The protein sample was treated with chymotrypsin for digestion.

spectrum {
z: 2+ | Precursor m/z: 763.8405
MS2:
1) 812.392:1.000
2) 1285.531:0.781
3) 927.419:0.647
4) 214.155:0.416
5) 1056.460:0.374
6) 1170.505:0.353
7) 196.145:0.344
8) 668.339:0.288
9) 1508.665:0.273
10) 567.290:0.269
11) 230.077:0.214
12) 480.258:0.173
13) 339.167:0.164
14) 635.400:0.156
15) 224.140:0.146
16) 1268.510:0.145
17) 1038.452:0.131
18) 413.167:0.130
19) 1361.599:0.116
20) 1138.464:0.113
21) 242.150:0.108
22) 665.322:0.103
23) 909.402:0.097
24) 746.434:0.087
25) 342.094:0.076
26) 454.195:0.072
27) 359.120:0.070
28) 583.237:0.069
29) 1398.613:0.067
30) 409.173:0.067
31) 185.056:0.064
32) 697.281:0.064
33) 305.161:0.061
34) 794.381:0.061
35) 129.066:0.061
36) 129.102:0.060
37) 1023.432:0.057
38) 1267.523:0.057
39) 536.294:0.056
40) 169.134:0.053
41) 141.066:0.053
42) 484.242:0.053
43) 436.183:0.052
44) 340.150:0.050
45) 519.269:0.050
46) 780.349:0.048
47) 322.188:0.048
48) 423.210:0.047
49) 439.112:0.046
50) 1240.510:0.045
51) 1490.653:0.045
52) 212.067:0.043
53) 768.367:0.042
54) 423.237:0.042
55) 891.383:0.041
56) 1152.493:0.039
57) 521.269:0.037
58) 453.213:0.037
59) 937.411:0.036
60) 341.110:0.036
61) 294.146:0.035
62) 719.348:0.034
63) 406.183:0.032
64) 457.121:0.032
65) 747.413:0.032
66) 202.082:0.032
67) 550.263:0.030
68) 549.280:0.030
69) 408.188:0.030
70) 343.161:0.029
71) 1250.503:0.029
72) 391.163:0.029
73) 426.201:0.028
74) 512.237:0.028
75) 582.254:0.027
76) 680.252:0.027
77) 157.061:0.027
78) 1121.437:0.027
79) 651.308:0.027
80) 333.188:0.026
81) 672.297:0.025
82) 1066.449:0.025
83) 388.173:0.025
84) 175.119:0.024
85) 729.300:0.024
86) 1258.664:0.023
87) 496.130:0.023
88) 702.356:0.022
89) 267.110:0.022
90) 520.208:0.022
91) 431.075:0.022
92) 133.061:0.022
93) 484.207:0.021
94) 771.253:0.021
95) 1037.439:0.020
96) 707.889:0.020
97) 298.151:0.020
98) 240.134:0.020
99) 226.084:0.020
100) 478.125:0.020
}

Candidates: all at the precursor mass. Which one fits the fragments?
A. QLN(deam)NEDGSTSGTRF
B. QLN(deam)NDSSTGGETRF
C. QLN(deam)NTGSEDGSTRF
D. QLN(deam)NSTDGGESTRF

A, that is, QLN(deam)NEDGSTSGTRF.

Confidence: 0.99
Fragment ions: 202.082 -> N(deam)N-CO internal; 214.155 -> a2; 224.140 -> b2-H2O; 230.077 -> N(deam)N internal; 242.150 -> b2; 305.161 -> y2-NH3; 322.188 -> y2; 339.167 -> b3-H2O; 340.150 -> b3-NH3; 341.110 -> N(deam)NE-H2O internal; 343.161 -> LN(deam)N internal; 359.120 -> N(deam)NE internal; 423.237 -> y3; 453.213 -> b4-H2O; 454.195 -> b4-NH3; 480.258 -> y4; 549.280 -> y5-H2O; 550.263 -> y5-NH3; 567.290 -> y5; 582.254 -> b5-H2O; 583.237 -> b5-NH3; 651.308 -> y6-NH3; 668.339 -> y6; 672.297 -> b13-H2O++; 697.281 -> b6-H2O; 794.381 -> y8-H2O; 812.392 -> y8; 909.402 -> y9-H2O; 927.419 -> y9; 1038.452 -> y10-H2O; 1056.460 -> y10; 1152.493 -> y11-H2O; 1170.505 -> y11; 1267.523 -> y12-H2O; 1268.510 -> y12-NH3; 1285.531 -> y12; 1361.599 -> b13; 1398.613 -> y13